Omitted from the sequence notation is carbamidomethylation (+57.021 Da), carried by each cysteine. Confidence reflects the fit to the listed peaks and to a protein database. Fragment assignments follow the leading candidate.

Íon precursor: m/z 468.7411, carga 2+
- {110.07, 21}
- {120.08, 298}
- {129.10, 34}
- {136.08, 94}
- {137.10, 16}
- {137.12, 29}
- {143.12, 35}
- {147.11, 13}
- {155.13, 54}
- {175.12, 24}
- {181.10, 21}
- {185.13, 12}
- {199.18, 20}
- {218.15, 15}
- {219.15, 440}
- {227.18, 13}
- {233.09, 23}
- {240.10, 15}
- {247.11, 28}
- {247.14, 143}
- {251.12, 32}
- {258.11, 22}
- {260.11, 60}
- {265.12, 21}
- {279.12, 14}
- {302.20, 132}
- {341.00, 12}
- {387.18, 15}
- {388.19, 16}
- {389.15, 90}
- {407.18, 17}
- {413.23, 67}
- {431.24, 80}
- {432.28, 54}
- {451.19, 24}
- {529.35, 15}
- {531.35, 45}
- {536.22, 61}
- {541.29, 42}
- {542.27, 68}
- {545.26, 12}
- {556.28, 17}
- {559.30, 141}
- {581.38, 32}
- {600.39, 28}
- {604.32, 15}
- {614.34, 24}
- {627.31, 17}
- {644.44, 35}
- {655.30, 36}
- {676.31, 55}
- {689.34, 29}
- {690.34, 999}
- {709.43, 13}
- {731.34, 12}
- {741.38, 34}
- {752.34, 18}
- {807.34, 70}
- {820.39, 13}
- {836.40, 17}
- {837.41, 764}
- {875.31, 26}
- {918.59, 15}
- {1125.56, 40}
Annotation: 120.08 -> immonium F, 137.12 -> y1-H2O, 155.13 -> y1, 219.15 -> a2, 240.10 -> QE-H2O internal, 247.14 -> b2, 251.12 -> FM-CO internal, 258.11 -> QE internal, 260.11 -> MQ internal, 279.12 -> FM internal, 302.20 -> y2, 389.15 -> MQE internal, 407.18 -> FMQ internal, 413.23 -> y3-H2O, 431.24 -> y3, 536.22 -> FMQE internal, 541.29 -> y4-H2O, 542.27 -> y4-NH3, 559.30 -> y4, 690.34 -> y5, 837.41 -> y6
Plausible peptides:
  VFMQEFK(+8) | 99%
PTMs: a heavy SILAC label on K7 | Formula: C38[13C]6H65N7[15N]2O11S | Calculated mass: 935.4666 Da | Error: +1.1 ppm | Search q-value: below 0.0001 | Protein match: Actin-related protein 2/3 complex subunit 2 (ARPC2, O15144) | Protein positions: 180-186

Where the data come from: The origin of the sample is Homo sapiens. Recorded for this sample: strain: Jurkat T cells with heavy-labelled Raji B cells; material: PD-1-OST affinity-purified complexes from cell lysate; extract: Strep-Tactin affinity purification. The digestion used trypsin. Spectra from Orbitrap Fusion Lumos. The peak lists were processed by MaxQuant, which moves fragments of known charge to their 1+ m/z.